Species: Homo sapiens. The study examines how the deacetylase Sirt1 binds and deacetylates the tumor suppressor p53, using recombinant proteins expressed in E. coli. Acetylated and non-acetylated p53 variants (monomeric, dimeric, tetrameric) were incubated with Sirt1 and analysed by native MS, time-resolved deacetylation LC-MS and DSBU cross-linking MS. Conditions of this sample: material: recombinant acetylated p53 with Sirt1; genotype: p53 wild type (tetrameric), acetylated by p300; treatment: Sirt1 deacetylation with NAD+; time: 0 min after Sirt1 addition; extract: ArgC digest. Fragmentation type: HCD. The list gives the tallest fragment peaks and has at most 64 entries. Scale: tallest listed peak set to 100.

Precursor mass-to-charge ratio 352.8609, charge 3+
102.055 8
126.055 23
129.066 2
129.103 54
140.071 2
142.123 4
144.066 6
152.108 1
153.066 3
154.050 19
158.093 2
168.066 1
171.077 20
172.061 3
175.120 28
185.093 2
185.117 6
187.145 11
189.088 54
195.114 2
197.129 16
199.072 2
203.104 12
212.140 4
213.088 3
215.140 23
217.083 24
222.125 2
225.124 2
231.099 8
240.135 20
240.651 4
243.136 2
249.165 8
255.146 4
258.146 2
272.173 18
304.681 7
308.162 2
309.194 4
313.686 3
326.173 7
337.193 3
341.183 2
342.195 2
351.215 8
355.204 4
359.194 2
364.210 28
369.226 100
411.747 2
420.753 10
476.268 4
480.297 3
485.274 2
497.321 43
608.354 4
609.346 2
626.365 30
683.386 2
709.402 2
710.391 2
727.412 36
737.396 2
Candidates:
1. SEITEKPPR 0.99
Modified residues: none
Elemental formula: C45H77N13O16
Calculated monoisotopic mass: 1055.5611 Da
Precursor error: -0.2 ppm
Matched intensity: 76%
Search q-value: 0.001
Protein: NAD-dependent protein deacetylase sirtuin-1 (SIRT1, Q96EB6)
Observed mass: 1055.561 Da
Residues the ladder does not order: none
Fragment assignments: [(102.055, "immonium E"), (158.093, "y1-NH3"), (175.120, "y1"), (185.117, "y3++"), (187.145, "internal IT-CO"), (189.088, "a2"), (195.114, "internal PP"), (197.129, "internal IT-H2O"), (199.072, "b2-H2O"), (203.104, "internal TE-CO"), (213.088, "internal TE-H2O"), (215.140, "internal IT"), (217.083, "b2"), (225.124, "internal EI-H2O"), (231.099, "internal TE"), (240.135, "internal EK-H2O"), (240.651, "y4-NH3++"), (243.136, "internal EI"), (249.165, "y4++"), (255.146, "y2-NH3"), (258.146, "internal EK"), (272.173, "y2"), (304.681, "y5-H2O++"), (313.686, "y5++"), (341.183, "internal TEK-H2O"), (351.215, "y3-H2O"), (355.204, "y6-H2O++"), (359.194, "internal TEK"), (364.210, "y6++"), (369.226, "y3"), (411.747, "y7-H2O++"), (420.753, "y7++"), (476.268, "y8-H2O++"), (480.297, "y4-NH3"), (485.274, "y8++"), (497.321, "y4"), (608.354, "y5-H2O"), (626.365, "y5"), (709.402, "y6-H2O"), (710.391, "y6-NH3"), (727.412, "y6")]